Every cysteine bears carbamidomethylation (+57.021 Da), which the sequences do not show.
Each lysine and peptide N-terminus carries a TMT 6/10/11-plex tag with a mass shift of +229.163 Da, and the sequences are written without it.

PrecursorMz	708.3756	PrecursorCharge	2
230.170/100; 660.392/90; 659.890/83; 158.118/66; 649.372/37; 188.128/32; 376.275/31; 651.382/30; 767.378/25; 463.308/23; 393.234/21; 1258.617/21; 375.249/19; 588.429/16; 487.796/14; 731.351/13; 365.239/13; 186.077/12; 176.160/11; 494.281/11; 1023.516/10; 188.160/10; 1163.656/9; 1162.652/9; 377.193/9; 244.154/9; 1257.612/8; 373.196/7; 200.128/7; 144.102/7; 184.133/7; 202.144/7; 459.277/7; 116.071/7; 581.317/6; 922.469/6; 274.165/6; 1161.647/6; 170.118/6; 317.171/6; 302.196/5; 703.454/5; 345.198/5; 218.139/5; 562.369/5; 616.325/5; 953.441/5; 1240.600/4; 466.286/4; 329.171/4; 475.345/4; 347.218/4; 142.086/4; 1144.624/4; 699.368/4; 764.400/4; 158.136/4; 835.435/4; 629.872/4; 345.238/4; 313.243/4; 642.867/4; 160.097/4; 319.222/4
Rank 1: YTSADGESK
Match probability: 99%
Close rivals: -
Formula: C55[13C]8H100N12[15N]2O22 | Monoisotopic mass: 1414.7346 Da | Species: Mus musculus | Observed mass: 1414.737 Da
Marked peaks: y1 (376.28) | y2 (463.31) | y4 (649.37) | y5 (764.40) | y6 (835.44) | y7 (922.47) | y8 (1023.52) | b1 (393.23) | b2 (494.28) | b3 (581.32) | b5 (767.38) | b7 (953.44) | a1 (365.24) | a2 (466.29) | prec-H2O++ (699.37) | intact tag (230.17)

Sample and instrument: Organism(s): Mus musculus. Conditions of this sample: strain: C57BL/6 background; material: tibialis anterior muscle; health: mixed: healthy and Duchenne muscular dystrophy models; time: 16 weeks of age; multiplexed genotypes: wild type, mdx, mdx52 (3 mice each); fraction: IEF fraction 39. The protease used was trypsin. Fragment spectra were generated by HCD and measured on Q Exactive.